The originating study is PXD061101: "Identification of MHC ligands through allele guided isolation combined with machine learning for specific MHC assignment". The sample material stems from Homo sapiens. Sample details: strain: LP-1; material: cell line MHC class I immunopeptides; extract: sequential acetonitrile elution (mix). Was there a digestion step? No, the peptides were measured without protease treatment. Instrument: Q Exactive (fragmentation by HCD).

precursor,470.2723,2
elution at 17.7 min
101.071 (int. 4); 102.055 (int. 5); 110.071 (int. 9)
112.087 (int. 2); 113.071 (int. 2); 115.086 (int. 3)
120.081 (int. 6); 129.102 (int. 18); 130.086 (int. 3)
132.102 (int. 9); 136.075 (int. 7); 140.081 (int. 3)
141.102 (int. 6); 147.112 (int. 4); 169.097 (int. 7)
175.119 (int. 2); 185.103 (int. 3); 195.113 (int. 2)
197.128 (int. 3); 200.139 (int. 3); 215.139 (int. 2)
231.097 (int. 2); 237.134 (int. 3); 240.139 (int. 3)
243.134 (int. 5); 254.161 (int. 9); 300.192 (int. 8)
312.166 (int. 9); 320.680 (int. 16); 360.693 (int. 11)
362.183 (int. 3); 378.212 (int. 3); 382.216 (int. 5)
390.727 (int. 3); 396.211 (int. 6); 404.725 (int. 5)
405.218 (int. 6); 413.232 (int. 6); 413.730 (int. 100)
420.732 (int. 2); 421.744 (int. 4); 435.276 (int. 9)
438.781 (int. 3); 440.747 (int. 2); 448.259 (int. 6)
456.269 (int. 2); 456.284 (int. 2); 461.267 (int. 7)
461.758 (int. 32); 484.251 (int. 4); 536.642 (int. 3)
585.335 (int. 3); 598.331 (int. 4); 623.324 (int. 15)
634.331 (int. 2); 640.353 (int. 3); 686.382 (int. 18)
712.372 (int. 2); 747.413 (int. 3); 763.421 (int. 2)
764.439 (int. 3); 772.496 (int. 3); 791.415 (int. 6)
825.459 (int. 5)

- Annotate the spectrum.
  {"p-NH3++": 461.758, "y6+": 686.382, "b5++": 320.680, "b5-NH3+": 623.324, "b6-NH3++": 360.693, "b2+": 254.161, "b5-NH3++": 312.166, "y1+": 132.102, "y3+": 300.192, "p-H2O++": 461.267, "y7-NH3++": 413.232, "b7-NH3++": 396.211, "b7-NH3+": 791.415, "y7-NH3+": 825.459, "Imm-E": 102.055, "b7++": 404.725, "y7++": 421.744, "b4+": 484.251, "b2-NH3+": 237.134, "b5+": 640.353, "y5+": 585.335, "Imm-R-NH3": 112.087}

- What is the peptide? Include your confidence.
  - PRTERPAL (near certain)

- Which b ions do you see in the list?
  b2, b4, b5 and b7.

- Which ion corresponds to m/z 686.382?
  m/z 686.382 is labelled y6+, which refers to the last 6 residues (TERPAL), charge 1+.

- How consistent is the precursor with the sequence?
  Since the calculated m/z is 470.2722, the error works out to +0.3 ppm.